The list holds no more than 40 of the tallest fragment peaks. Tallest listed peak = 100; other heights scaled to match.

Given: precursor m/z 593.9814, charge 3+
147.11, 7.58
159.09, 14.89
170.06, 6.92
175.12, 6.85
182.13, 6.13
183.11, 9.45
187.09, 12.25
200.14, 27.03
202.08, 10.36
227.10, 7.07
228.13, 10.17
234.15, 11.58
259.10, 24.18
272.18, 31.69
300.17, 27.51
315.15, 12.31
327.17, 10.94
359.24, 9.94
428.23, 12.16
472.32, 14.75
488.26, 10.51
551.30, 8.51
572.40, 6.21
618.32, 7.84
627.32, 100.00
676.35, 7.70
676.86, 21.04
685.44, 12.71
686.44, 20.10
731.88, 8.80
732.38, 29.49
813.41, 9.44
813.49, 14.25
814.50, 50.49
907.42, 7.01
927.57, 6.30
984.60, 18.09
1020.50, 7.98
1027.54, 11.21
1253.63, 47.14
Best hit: LWQVPETLHEEALSK (98%)
Modified residues: none; Molecular formula: C81H126N20O25; Calculated monoisotopic mass: 1778.9203 Da; Error: +1.2 ppm; Backbone bonds with an ion: 8 of 14
Peaks accounted for: 147.11 (y1), 159.09 (imm(W)), 200.14 (QV-CO internal), 227.10 (PE internal), 228.13 (QV internal), 234.15 (y2), 272.18 (a2), 300.17 (b2), 315.15 (WQ internal), 428.23 (b3), 618.32 (y11-H2O^2), 627.32 (y11^2), 676.35 (y6), 676.86 (y12^2), 731.88 (y13-H2O^2), 732.38 (y13-NH3^2), 813.41 (y7), 1027.54 (y9), 1253.63 (y11)
Looks chimeric with: SNGIQNVLALR (2+), giving 175.12 (y1), 202.08 (b2), 259.10 (b3), 359.24 (y3), 472.32 (y4), 685.44 (y6), 813.49 (y7)

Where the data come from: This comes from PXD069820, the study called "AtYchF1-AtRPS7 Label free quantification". Sample origin: Arabidopsis thaliana. Total protein from 11-day-old whole seedlings, chloroform-methanol precipitation, urea lysis, DTT/iodoacetamide, overnight tryptic digestion, C18 desalting; label-free LC-MS/MS on an Orbitrap Fusion Lumos. The peptides result from digestion with trypsin. Instrument used: Orbitrap Fusion Lumos. Fragmentation used: HCD.